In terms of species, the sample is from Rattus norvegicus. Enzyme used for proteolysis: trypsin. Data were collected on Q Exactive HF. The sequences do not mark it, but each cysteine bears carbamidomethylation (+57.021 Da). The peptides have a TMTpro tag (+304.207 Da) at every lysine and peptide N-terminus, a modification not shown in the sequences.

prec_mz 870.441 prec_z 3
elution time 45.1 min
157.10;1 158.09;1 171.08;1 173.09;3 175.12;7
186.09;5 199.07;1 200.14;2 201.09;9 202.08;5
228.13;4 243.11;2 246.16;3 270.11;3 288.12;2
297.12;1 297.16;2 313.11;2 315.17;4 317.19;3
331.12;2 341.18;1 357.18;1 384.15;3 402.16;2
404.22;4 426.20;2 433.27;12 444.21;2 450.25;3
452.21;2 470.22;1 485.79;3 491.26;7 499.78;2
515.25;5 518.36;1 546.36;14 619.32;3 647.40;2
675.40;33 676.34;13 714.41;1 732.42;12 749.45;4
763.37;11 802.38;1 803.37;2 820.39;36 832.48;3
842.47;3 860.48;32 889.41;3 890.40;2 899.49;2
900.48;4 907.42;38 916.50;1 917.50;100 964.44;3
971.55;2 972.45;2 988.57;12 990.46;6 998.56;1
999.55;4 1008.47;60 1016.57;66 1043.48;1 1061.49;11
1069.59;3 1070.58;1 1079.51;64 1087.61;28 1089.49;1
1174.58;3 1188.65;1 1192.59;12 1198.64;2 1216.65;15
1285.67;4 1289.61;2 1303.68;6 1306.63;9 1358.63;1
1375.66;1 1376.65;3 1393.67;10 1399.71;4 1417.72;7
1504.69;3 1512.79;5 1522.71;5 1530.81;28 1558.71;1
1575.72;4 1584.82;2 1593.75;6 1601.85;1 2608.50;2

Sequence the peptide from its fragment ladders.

The precursor is at m/z 870.441, its charge is 3+, and its neutral mass is 2608.301 Da.

The y series goes from the C-terminus, and its starting value is water plus a proton (19.018):
y1 175.12: +156.10 = R
y2 246.16: +71.04 = A
y3 317.19: +71.03 = A
y4 404.22: +87.03 = S
y5 491.26: +87.04 = S
y6 619.32: +128.06 = Q
y7 676.34: +57.02 = G
y8 763.37: +87.03 = S
y9 820.39: +57.02 = G
y10 907.42: +87.03 = S
y11 1008.47: +101.05 = T
y12 1079.51: +71.04 = A
y13 1192.59: +113.08 = L/I
y14 1306.63: +114.04 = N
y15 1393.67: +87.04 = S
y16 1522.71: +129.04 = E
y17 1593.75: +71.04 = A
From: last y ion; to: whole peptide (MH+); difference: 1015.56 = an unresolved gap

b ladder from the N-terminus, baseline proton = 1.007:
b1 433.27: +432.26 = Q with the terminal +304.21
b2 546.36: +113.09 = L/I
b3 675.40: +129.04 = E
b4 732.42: +57.02 = G
b5 860.48: +128.06 = Q
b6 917.50: +57.02 = G
b7 1016.57: +99.07 = V
b8 1087.61: +71.04 = A
b9 1216.65: +129.04 = E
b10 1303.68: +87.03 = S
b11 1417.72: +114.04 = N
b12 1530.81: +113.09 = L/I
b13 1601.85: +71.04 = A

Sequence matched: QLEGQGVAESNLATSGSGQSSAAR (theoretical mass 2608.301 Da). These steps cannot tell L from I.

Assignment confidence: 99%
Interpreted peaks:
mz,ion
917.50,b6
1016.57,b7
1079.51,y12
1008.47,y11
907.42,y10
820.39,y9
675.40,b3
860.48,b5
1530.81,b12
1087.61,b8
1216.65,b9
546.36,b2
676.34,y7
1192.59,y13
988.57,a7
732.42,b4
433.27,b1
763.37,y8
1061.49,y12-H2O
1393.67,y15
201.09,int(AE)
1306.63,y14
175.12,y1
491.26,y5
1417.72,b11
1593.75,y17
990.46,y11-H2O
1303.68,b10
1512.79,b12-H2O
186.09,int(GQ)
1522.71,y16
202.08,int(SN)
999.55,b7-NH3
900.48,b6-NH3
1399.71,b11-H2O
404.22,y4
1285.67,b10-H2O
1575.72,y17-H2O
228.13,int(NL)
315.17,int(SNL)
832.48,a5
1069.59,b8-H2O
1504.69,y16-H2O
173.09,int(AT)
1174.58,y13-H2O
1376.65,y15-NH3
619.32,y6
246.16,y2
842.47,b5-H2O
317.19,y3
889.41,y10-H2O
270.11,int(AES-H2O)
313.11,int(ESN-H2O)
288.12,int(AES)
1584.82,b13-NH3
402.16,int(AESN)
1289.61,y14-NH3
1198.64,b9-H2O
243.11,int(GQG)
899.49,b6-H2O
890.40,y10-NH3
200.14,int(NL-CO)
803.37,y9-NH3
331.12,int(ESN)
647.40,a3
444.21,int(ESNL)
297.16,int(SNL-H2O)
357.18,int(GVAE)
1375.66,y15-H2O
1188.65,a9
714.41,b4-H2O
998.56,b7-H2O
157.10,int(GV)
802.38,y9-H2O
1070.58,b8-NH3
518.36,a2
158.09,y1-NH3
1601.85,b13